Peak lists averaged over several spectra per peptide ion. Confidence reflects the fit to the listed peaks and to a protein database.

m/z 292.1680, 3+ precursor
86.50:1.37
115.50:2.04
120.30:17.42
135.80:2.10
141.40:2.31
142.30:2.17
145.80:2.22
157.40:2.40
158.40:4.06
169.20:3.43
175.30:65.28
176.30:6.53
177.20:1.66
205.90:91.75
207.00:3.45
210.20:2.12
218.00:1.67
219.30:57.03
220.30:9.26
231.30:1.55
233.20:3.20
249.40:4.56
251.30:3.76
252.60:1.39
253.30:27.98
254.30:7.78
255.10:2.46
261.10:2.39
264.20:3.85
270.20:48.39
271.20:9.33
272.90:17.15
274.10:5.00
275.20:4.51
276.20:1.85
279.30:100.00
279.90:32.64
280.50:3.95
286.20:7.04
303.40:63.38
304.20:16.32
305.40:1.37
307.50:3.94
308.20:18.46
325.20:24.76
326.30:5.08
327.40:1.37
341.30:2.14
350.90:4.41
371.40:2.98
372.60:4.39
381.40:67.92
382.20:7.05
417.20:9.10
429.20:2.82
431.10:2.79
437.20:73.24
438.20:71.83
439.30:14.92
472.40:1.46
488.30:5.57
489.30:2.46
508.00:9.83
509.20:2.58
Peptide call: LRPAFDR
Match probability: 0.99
Lower-ranked matches: none
Formula: C39H63N13O10
Monoisotopic mass: 873.4821 Da
Matched intensity: 44%
Bonds covered: 5 of 6
Protein match: 3-ketoacyl-CoA thiolase FadI (fadI, P76503)
Species: Escherichia coli
Residues the ladder does not order: F5-D6
Annotation: immonium F = 120.30; y1 = 175.30; y3^2 or b4^2 = 219.30; b2-NH3 = 253.30; b2 = 270.20; y5^2 = 303.40; y6^2 = 381.40; y3 = 437.20; y4 = 508.00

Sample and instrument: This sample is of Escherichia coli origin. The technique used to fragment the peptides was CID. The fragment scans are low resolution (about ±0.5 m/z).